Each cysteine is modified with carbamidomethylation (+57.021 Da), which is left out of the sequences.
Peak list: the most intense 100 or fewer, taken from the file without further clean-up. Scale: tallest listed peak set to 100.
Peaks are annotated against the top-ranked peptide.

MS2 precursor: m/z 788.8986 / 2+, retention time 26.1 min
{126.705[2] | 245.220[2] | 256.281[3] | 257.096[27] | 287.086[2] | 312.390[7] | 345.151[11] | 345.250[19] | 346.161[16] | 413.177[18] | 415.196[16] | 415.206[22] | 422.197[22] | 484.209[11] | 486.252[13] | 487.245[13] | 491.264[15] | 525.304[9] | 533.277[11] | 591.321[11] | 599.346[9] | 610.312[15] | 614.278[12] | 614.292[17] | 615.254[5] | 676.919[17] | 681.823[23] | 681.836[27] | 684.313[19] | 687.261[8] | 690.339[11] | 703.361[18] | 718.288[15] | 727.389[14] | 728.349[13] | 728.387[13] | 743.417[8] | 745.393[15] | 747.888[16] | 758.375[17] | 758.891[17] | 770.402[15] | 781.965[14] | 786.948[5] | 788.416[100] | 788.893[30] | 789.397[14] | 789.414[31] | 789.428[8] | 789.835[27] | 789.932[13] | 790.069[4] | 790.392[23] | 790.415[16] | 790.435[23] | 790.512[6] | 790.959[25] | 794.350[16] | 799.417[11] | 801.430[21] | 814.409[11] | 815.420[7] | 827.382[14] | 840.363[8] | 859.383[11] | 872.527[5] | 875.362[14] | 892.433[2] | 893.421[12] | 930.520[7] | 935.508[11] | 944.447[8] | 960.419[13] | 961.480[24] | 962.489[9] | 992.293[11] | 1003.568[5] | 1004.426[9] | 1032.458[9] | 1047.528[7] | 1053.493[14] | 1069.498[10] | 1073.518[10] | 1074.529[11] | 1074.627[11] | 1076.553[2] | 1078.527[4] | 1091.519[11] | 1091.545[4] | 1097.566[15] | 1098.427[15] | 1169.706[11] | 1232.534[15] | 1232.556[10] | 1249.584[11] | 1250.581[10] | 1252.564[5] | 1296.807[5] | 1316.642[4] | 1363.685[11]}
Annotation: 614.29 y6, 681.84 y12^2, 727.39 y7, 728.39 y7 13C, 788.89 precursor^2, 789.40 precursor^2 13C, 814.41 y8, 944.45 y9-17, 961.48 y9, 962.49 y9 13C, 1074.53 b10-17, 1091.55 b10, 1232.56 y11-17, 1249.58 y11, 1250.58 y11 13C
Sequences that fit:
  TLLCQFSLGAHSSR - 90%
Modified residues: only the fixed ones
Formula: C67H109N21O21S
Mass error: -0.1 ppm
Intensity explained: 16%
Bond coverage: 7 of 13
From protein: Sialoadhesin (Siglec1, Q62230)
Species: Mus musculus
Stretches of unproven order: T1-L2, C4-Q5, G9-A10, H11-R14

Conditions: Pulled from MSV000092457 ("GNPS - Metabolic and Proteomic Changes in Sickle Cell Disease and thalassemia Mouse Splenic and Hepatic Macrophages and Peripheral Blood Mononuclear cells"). The origin of the sample is Mus musculus. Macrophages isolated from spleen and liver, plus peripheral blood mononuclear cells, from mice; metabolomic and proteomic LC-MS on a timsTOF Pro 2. Sample details: material: spleen macrophages; health: beta-thalassemia; genotype: Hbbth3/+ (heterozygous beta1/beta2 globin deletion). The digesting enzyme was trypsin. What were the spectra measured on? timsTOF Pro 2.